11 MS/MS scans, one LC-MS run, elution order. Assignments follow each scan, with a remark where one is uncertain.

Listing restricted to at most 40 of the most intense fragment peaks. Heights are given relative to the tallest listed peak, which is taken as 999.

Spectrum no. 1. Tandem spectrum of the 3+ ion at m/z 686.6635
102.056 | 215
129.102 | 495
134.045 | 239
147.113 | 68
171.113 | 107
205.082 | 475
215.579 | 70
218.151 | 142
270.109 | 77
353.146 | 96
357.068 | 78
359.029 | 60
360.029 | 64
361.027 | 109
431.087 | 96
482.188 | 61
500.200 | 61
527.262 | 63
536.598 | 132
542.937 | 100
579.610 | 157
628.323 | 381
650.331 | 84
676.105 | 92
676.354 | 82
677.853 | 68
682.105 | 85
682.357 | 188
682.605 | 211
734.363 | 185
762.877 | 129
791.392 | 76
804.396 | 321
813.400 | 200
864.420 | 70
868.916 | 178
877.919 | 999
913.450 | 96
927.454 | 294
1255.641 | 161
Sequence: KQKQREEQAEPDGTEVAD
Certainty: 90%
Peaks accounted for:
102.056 | 215 <E immonium>
129.102 | 495 <unknown>
134.045 | 239 <y1>
147.113 | 68 <unknown>
171.113 | 107 <internal VA>
205.082 | 475 <y2>
215.579 | 70 <unknown>
218.151 | 142 <unknown>
270.109 | 77 <internal PDG>
353.146 | 96 <unknown>
357.068 | 78 <unknown>
359.029 | 60 <unknown>
360.029 | 64 <unknown>
361.027 | 109 <unknown>
431.087 | 96 <unknown>
482.188 | 61 <unknown>
500.200 | 61 <internal PDGTE>
527.262 | 63 <unknown>
536.598 | 132 <unknown>
542.937 | 100 <unknown>
579.610 | 157 <unknown>
628.323 | 381 <b10++>
650.331 | 84 <unknown>
676.105 | 92 <unknown>
676.354 | 82 <unknown>
677.853 | 68 <unknown>
682.105 | 85 <unknown>
682.357 | 188 <unknown>
682.605 | 211 <unknown>
734.363 | 185 <b12++>
762.877 | 129 <b13++>
791.392 | 76 <unknown>
804.396 | 321 <b14-H2O++>
813.400 | 200 <b14++>
864.420 | 70 <unknown>
868.916 | 178 <b15-H2O++>
877.919 | 999 <b15++>
913.450 | 96 <unknown>
927.454 | 294 <b16++>
1255.641 | 161 <b10>

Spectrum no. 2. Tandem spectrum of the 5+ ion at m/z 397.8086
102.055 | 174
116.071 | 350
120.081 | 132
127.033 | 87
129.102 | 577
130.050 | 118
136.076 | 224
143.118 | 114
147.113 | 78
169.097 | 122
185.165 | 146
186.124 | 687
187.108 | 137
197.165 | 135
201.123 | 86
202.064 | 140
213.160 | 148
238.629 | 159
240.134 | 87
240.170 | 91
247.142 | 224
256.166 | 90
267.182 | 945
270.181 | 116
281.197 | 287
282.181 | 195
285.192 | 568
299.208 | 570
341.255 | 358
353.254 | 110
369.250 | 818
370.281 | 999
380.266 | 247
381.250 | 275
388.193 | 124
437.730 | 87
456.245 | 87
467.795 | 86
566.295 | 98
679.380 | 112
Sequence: KEVKEEPAEAVGDWRKN
Certainty: 60%
Peaks accounted for:
102.055 | 174 <E immonium>
116.071 | 350 <unknown>
120.081 | 132 <unknown>
127.033 | 87 <unknown>
129.102 | 577 <unknown>
130.050 | 118 <unknown>
136.076 | 224 <unknown>
143.118 | 114 <unknown>
147.113 | 78 <unknown>
169.097 | 122 <unknown>
185.165 | 146 <unknown>
186.124 | 687 <unknown>
187.108 | 137 <unknown>
197.165 | 135 <unknown>
201.123 | 86 <unknown>
202.064 | 140 <unknown>
213.160 | 148 <unknown>
238.629 | 159 <unknown>
240.134 | 87 <b2-H2O>
240.170 | 91 <unknown>
247.142 | 224 <unknown>
256.166 | 90 <unknown>
267.182 | 945 <unknown>
270.181 | 116 <unknown>
281.197 | 287 <unknown>
282.181 | 195 <unknown>
285.192 | 568 <unknown>
299.208 | 570 <unknown>
341.255 | 358 <unknown>
353.254 | 110 <unknown>
369.250 | 818 <unknown>
370.281 | 999 <unknown>
380.266 | 247 <unknown>
381.250 | 275 <unknown>
388.193 | 124 <y6++>
437.730 | 87 <y7++>
456.245 | 87 <b8++>
467.795 | 86 <unknown>
566.295 | 98 <unknown>
679.380 | 112 <unknown>

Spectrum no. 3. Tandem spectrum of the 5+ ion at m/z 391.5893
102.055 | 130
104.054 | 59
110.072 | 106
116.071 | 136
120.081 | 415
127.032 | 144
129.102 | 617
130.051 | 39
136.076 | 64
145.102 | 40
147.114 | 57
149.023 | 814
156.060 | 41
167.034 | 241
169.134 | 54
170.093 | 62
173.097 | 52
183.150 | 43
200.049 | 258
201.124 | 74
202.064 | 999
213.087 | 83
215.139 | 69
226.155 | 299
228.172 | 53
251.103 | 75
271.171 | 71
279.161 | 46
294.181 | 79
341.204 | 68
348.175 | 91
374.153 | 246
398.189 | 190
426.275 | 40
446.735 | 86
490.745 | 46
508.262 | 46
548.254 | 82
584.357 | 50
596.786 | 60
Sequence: KVEEEFPDLSKHNNHM
Certainty: 90%
Peaks accounted for:
102.055 | 130 <E immonium>
104.054 | 59 <M immonium>
110.072 | 106 <H immonium>
116.071 | 136 <unknown>
120.081 | 415 <F immonium>
127.032 | 144 <unknown>
129.102 | 617 <unknown>
130.051 | 39 <unknown>
136.076 | 64 <unknown>
145.102 | 40 <unknown>
147.114 | 57 <unknown>
149.023 | 814 <unknown>
156.060 | 41 <unknown>
167.034 | 241 <unknown>
169.134 | 54 <unknown>
170.093 | 62 <unknown>
173.097 | 52 <unknown>
183.150 | 43 <unknown>
200.049 | 258 <unknown>
201.124 | 74 <unknown>
202.064 | 999 <unknown>
213.087 | 83 <unknown>
215.139 | 69 <unknown>
226.155 | 299 <unknown>
228.172 | 53 <b2>
251.103 | 75 <unknown>
271.171 | 71 <unknown>
279.161 | 46 <unknown>
294.181 | 79 <unknown>
341.204 | 68 <unknown>
348.175 | 91 <unknown>
374.153 | 246 <unknown>
398.189 | 190 <y10+++>
426.275 | 40 <unknown>
446.735 | 86 <unknown>
490.745 | 46 <y8++>
508.262 | 46 <unknown>
548.254 | 82 <y9++>
584.357 | 50 <unknown>
596.786 | 60 <y10++>

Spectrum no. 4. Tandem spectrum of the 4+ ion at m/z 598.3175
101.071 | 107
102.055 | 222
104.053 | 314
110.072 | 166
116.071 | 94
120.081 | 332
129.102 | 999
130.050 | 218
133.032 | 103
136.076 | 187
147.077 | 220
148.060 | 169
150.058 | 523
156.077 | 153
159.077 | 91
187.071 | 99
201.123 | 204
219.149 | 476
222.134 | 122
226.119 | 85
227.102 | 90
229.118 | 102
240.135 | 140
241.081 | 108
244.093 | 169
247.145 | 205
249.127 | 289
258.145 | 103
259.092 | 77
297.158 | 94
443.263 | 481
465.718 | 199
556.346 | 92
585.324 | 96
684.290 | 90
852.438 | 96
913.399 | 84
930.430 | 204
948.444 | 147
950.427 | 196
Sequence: VEM[Oxidation]EKKLEKGEAIDSMIPAQK
Certainty: 40%
Other candidates: VEMEKKLEKGEAIDSM[Oxidation]IPAQK [15%]
The peaks do not settle the modification site.
Peaks accounted for for the first candidate:
101.071 | 107 <Q immonium>
102.055 | 222 <E immonium>
104.053 | 314 <M immonium>
110.072 | 166 <unknown>
116.071 | 94 <unknown>
120.081 | 332 <unknown>
129.102 | 999 <y1-H2O>
130.050 | 218 <unknown>
133.032 | 103 <unknown>
136.076 | 187 <unknown>
147.077 | 220 <unknown>
148.060 | 169 <unknown>
150.058 | 523 <unknown>
156.077 | 153 <unknown>
159.077 | 91 <unknown>
187.071 | 99 <unknown>
201.123 | 204 <a2>
219.149 | 476 <unknown>
222.134 | 122 <y4++>
226.119 | 85 <unknown>
227.102 | 90 <unknown>
229.118 | 102 <b2>
240.135 | 140 <unknown>
241.081 | 108 <unknown>
244.093 | 169 <unknown>
247.145 | 205 <unknown>
249.127 | 289 <unknown>
258.145 | 103 <y2-NH3>
259.092 | 77 <unknown>
297.158 | 94 <unknown>
443.263 | 481 <y4>
465.718 | 199 <unknown>
556.346 | 92 <y5>
585.324 | 96 <unknown>
684.290 | 90 <unknown>
852.438 | 96 <b15++>
913.399 | 84 <unknown>
930.430 | 204 <unknown>
948.444 | 147 <unknown>
950.427 | 196 <unknown>

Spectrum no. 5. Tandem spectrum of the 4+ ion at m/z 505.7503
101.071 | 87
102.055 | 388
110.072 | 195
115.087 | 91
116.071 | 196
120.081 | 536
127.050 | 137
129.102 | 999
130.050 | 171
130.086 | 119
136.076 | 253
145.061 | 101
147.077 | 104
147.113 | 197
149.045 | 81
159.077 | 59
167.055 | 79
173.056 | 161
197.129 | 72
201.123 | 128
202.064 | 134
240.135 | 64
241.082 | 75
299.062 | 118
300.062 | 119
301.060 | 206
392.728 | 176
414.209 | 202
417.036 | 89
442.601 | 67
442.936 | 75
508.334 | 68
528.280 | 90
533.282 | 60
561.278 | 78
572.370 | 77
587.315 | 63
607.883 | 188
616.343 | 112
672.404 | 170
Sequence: REQFEEEQEAKAELQR
Certainty: 60%
Peaks accounted for:
101.071 | 87 <Q immonium>
102.055 | 388 <E immonium>
110.072 | 195 <unknown>
115.087 | 91 <unknown>
116.071 | 196 <unknown>
120.081 | 536 <F immonium>
127.050 | 137 <unknown>
129.102 | 999 <unknown>
130.050 | 171 <unknown>
130.086 | 119 <unknown>
136.076 | 253 <unknown>
145.061 | 101 <unknown>
147.077 | 104 <unknown>
147.113 | 197 <unknown>
149.045 | 81 <unknown>
159.077 | 59 <unknown>
167.055 | 79 <unknown>
173.056 | 161 <unknown>
197.129 | 72 <unknown>
201.123 | 128 <unknown>
202.064 | 134 <unknown>
240.135 | 64 <unknown>
241.082 | 75 <unknown>
299.062 | 118 <unknown>
300.062 | 119 <unknown>
301.060 | 206 <unknown>
392.728 | 176 <unknown>
414.209 | 202 <b3>
417.036 | 89 <unknown>
442.601 | 67 <unknown>
442.936 | 75 <unknown>
508.334 | 68 <unknown>
528.280 | 90 <y4-NH3>
533.282 | 60 <a4>
561.278 | 78 <b4>
572.370 | 77 <unknown>
587.315 | 63 <unknown>
607.883 | 188 <unknown>
616.343 | 112 <y5>
672.404 | 170 <unknown>

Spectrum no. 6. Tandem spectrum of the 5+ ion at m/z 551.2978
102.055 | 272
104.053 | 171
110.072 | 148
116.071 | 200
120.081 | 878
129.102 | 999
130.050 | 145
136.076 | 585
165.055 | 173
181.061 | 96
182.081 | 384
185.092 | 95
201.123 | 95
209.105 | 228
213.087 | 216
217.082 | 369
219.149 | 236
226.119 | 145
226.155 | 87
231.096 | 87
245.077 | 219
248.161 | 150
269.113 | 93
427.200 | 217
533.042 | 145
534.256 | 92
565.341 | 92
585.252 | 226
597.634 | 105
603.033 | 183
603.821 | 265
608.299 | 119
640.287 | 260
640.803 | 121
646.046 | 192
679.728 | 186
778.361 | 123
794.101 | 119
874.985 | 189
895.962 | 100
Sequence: [Acetyl]-SDKPDMTEIARFDKTKLKKTETK
Certainty: 90%
Peaks accounted for:
102.055 | 272 <a1>
104.053 | 171 <M immonium>
110.072 | 148 <unknown>
116.071 | 200 <y2-NH3++>
120.081 | 878 <F immonium>
129.102 | 999 <y1-H2O>
130.050 | 145 <b1>
136.076 | 585 <unknown>
165.055 | 173 <unknown>
181.061 | 96 <unknown>
182.081 | 384 <unknown>
185.092 | 95 <unknown>
201.123 | 95 <unknown>
209.105 | 228 <unknown>
213.087 | 216 <unknown>
217.082 | 369 <a2>
219.149 | 236 <unknown>
226.119 | 145 <unknown>
226.155 | 87 <unknown>
231.096 | 87 <unknown>
245.077 | 219 <b2>
248.161 | 150 <y2>
269.113 | 93 <unknown>
427.200 | 217 <unknown>
533.042 | 145 <unknown>
534.256 | 92 <unknown>
565.341 | 92 <y14+++>
585.252 | 226 <b5>
597.634 | 105 <unknown>
603.033 | 183 <y15+++>
603.821 | 265 <unknown>
608.299 | 119 <unknown>
640.287 | 260 <unknown>
640.803 | 121 <unknown>
646.046 | 192 <y16+++>
679.728 | 186 <y17+++>
778.361 | 123 <unknown>
794.101 | 119 <y20+++>
874.985 | 189 <unknown>
895.962 | 100 <unknown>

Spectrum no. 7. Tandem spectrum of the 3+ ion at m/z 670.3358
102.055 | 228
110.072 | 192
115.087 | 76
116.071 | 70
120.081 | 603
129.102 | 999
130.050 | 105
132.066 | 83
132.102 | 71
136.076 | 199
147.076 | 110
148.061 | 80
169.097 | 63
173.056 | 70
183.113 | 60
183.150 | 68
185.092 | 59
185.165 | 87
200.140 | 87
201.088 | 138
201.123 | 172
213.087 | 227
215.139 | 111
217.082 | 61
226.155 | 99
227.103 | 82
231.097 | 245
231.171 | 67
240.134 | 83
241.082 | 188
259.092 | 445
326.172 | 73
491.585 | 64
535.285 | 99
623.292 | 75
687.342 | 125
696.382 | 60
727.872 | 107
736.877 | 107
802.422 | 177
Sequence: EEFPDLSKHNNHMAKVL
Certainty: 90%
Peaks accounted for:
102.055 | 228 <a1>
110.072 | 192 <H immonium>
115.087 | 76 <unknown>
116.071 | 70 <unknown>
120.081 | 603 <F immonium>
129.102 | 999 <unknown>
130.050 | 105 <unknown>
132.066 | 83 <unknown>
132.102 | 71 <y1>
136.076 | 199 <unknown>
147.076 | 110 <unknown>
148.061 | 80 <unknown>
169.097 | 63 <unknown>
173.056 | 70 <unknown>
183.113 | 60 <unknown>
183.150 | 68 <unknown>
185.092 | 59 <unknown>
185.165 | 87 <unknown>
200.140 | 87 <unknown>
201.088 | 138 <unknown>
201.123 | 172 <unknown>
213.087 | 227 <unknown>
215.139 | 111 <unknown>
217.082 | 61 <unknown>
226.155 | 99 <unknown>
227.103 | 82 <unknown>
231.097 | 245 <a2>
231.171 | 67 <y2>
240.134 | 83 <unknown>
241.082 | 188 <b2-H2O>
259.092 | 445 <b2>
326.172 | 73 <internal PDL>
491.585 | 64 <unknown>
535.285 | 99 <y14+++>
623.292 | 75 <unknown>
687.342 | 125 <unknown>
696.382 | 60 <y12++>
727.872 | 107 <unknown>
736.877 | 107 <unknown>
802.422 | 177 <y14++>

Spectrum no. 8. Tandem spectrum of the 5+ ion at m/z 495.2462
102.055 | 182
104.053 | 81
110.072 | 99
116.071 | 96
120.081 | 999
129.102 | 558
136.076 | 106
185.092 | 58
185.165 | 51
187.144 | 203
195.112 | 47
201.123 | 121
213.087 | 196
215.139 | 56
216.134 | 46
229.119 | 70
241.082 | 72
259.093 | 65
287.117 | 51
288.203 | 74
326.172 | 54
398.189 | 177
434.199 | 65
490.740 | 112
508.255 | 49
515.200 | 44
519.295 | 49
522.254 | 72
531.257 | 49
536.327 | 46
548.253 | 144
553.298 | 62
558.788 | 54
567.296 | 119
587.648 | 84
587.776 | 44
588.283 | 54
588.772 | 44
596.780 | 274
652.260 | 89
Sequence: KLNYKVEEEFPDLSKHNNHM
Certainty: 90%
Peaks accounted for:
102.055 | 182 <E immonium>
104.053 | 81 <M immonium>
110.072 | 99 <H immonium>
116.071 | 96 <unknown>
120.081 | 999 <F immonium>
129.102 | 558 <unknown>
136.076 | 106 <Y immonium>
185.092 | 58 <internal PD-CO>
185.165 | 51 <unknown>
187.144 | 203 <unknown>
195.112 | 47 <unknown>
201.123 | 121 <internal LS>
213.087 | 196 <internal PD>
215.139 | 56 <unknown>
216.134 | 46 <internal SK>
229.119 | 70 <internal VE>
241.082 | 72 <internal EE-H2O>
259.093 | 65 <internal EE>
287.117 | 51 <y2>
288.203 | 74 <unknown>
326.172 | 54 <internal PDL>
398.189 | 177 <y10+++>
434.199 | 65 <y7++>
490.740 | 112 <y8++>
508.255 | 49 <unknown>
515.200 | 44 <y4>
519.295 | 49 <b4>
522.254 | 72 <unknown>
531.257 | 49 <unknown>
536.327 | 46 <unknown>
548.253 | 144 <y9++>
553.298 | 62 <unknown>
558.788 | 54 <b9-NH3++>
567.296 | 119 <b9++>
587.648 | 84 <unknown>
587.776 | 44 <y10-H2O++>
588.283 | 54 <y10-H2O++ isotope>
588.772 | 44 <unknown>
596.780 | 274 <y10++>
652.260 | 89 <y5>

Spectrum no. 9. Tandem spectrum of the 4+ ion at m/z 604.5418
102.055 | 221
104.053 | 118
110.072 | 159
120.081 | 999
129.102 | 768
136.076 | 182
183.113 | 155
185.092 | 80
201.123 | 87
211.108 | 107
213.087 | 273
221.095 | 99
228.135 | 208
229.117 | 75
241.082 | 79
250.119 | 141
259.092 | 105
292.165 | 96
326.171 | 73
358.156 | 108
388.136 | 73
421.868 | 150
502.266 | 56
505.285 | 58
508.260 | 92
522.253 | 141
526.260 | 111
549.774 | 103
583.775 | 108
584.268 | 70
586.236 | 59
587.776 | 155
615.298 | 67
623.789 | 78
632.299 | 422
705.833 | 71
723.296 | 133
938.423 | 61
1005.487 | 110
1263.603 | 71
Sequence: LNYKVEEEFPDLSKHNNHMA
Certainty: 99%
Peaks accounted for:
102.055 | 221 <E immonium>
104.053 | 118 <M immonium>
110.072 | 159 <H immonium>
120.081 | 999 <F immonium>
129.102 | 768 <unknown>
136.076 | 182 <Y immonium>
183.113 | 155 <internal LS-H2O>
185.092 | 80 <internal PD-CO>
201.123 | 87 <internal LS>
211.108 | 107 <b2-NH3>
213.087 | 273 <internal PD>
221.095 | 99 <y2>
228.135 | 208 <b2>
229.117 | 75 <internal VE>
241.082 | 79 <internal EE-H2O>
250.119 | 141 <unknown>
259.092 | 105 <internal EE>
292.165 | 96 <internal YK>
326.171 | 73 <internal PDL>
358.156 | 108 <y3>
388.136 | 73 <internal EEE>
421.868 | 150 <y11+++>
502.266 | 56 <b4-NH3>
505.285 | 58 <unknown>
508.260 | 92 <unknown>
522.253 | 141 <unknown>
526.260 | 111 <y9++>
549.774 | 103 <unknown>
583.775 | 108 <y10++>
584.268 | 70 <unknown>
586.236 | 59 <y5>
587.776 | 155 <unknown>
615.298 | 67 <unknown>
623.789 | 78 <y11-NH3++>
632.299 | 422 <y11++>
705.833 | 71 <y12++>
723.296 | 133 <y6>
938.423 | 61 <y8>
1005.487 | 110 <b8>
1263.603 | 71 <y11>

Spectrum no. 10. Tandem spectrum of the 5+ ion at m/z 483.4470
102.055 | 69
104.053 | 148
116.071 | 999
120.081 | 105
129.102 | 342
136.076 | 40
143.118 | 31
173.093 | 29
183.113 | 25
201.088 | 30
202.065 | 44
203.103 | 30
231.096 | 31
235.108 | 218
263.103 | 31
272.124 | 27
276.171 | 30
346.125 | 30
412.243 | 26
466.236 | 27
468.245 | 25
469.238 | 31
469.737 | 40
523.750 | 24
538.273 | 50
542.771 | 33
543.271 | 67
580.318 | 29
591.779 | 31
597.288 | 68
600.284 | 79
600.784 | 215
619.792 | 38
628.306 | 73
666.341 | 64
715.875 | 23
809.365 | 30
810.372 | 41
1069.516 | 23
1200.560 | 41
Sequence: EVKEEPAEAVGDWRKNIEDKA
Certainty: 60%
Peaks accounted for:
102.055 | 69 <a1>
104.053 | 148 <unknown>
116.071 | 999 <unknown>
120.081 | 105 <unknown>
129.102 | 342 <unknown>
136.076 | 40 <unknown>
143.118 | 31 <unknown>
173.093 | 29 <unknown>
183.113 | 25 <unknown>
201.088 | 30 <unknown>
202.065 | 44 <unknown>
203.103 | 30 <unknown>
231.096 | 31 <unknown>
235.108 | 218 <unknown>
263.103 | 31 <unknown>
272.124 | 27 <unknown>
276.171 | 30 <unknown>
346.125 | 30 <unknown>
412.243 | 26 <unknown>
466.236 | 27 <unknown>
468.245 | 25 <b4-H2O>
469.238 | 31 <b4-NH3>
469.737 | 40 <unknown>
523.750 | 24 <unknown>
538.273 | 50 <unknown>
542.771 | 33 <unknown>
543.271 | 67 <unknown>
580.318 | 29 <y9++>
591.779 | 31 <unknown>
597.288 | 68 <b5-H2O>
600.284 | 79 <unknown>
600.784 | 215 <unknown>
619.792 | 38 <unknown>
628.306 | 73 <unknown>
666.341 | 64 <y11++>
715.875 | 23 <y12++>
809.365 | 30 <unknown>
810.372 | 41 <unknown>
1069.516 | 23 <unknown>
1200.560 | 41 <unknown>

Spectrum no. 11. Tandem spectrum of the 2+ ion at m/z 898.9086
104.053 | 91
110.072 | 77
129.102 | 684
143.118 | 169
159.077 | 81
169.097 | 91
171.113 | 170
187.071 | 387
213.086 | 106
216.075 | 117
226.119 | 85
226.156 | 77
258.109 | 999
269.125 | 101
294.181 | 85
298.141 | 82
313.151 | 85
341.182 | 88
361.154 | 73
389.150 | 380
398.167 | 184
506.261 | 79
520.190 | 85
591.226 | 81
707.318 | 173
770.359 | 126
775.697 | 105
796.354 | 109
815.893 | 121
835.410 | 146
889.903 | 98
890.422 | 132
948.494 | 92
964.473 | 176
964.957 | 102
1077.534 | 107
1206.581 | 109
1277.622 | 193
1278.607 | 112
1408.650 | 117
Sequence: DAAMMAEELKKEQDTS
Certainty: 99%
Peaks accounted for:
104.053 | 91 <M immonium>
110.072 | 77 <unknown>
129.102 | 684 <unknown>
143.118 | 169 <unknown>
159.077 | 81 <a2>
169.097 | 91 <unknown>
171.113 | 170 <unknown>
187.071 | 387 <b2>
213.086 | 106 <unknown>
216.075 | 117 <unknown>
226.119 | 85 <unknown>
226.156 | 77 <unknown>
258.109 | 999 <b3>
269.125 | 101 <unknown>
294.181 | 85 <unknown>
298.141 | 82 <unknown>
313.151 | 85 <unknown>
341.182 | 88 <unknown>
361.154 | 73 <a4>
389.150 | 380 <b4>
398.167 | 184 <unknown>
506.261 | 79 <unknown>
520.190 | 85 <b5>
591.226 | 81 <b6>
707.318 | 173 <y6>
770.359 | 126 <y13++>
775.697 | 105 <unknown>
796.354 | 109 <unknown>
815.893 | 121 <unknown>
835.410 | 146 <y7>
889.903 | 98 <prec-H2O++>
890.422 | 132 <unknown>
948.494 | 92 <y8>
964.473 | 176 <unknown>
964.957 | 102 <unknown>
1077.534 | 107 <y9>
1206.581 | 109 <y10>
1277.622 | 193 <y11>
1278.607 | 112 <unknown>
1408.650 | 117 <y12>

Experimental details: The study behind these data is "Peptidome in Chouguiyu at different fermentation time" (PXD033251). Source organism: Siniperca chuatsi. The peptides were not produced by a protease digestion step. Spectra were acquired by HCD fragmentation; the instrument was Q Exactive HF.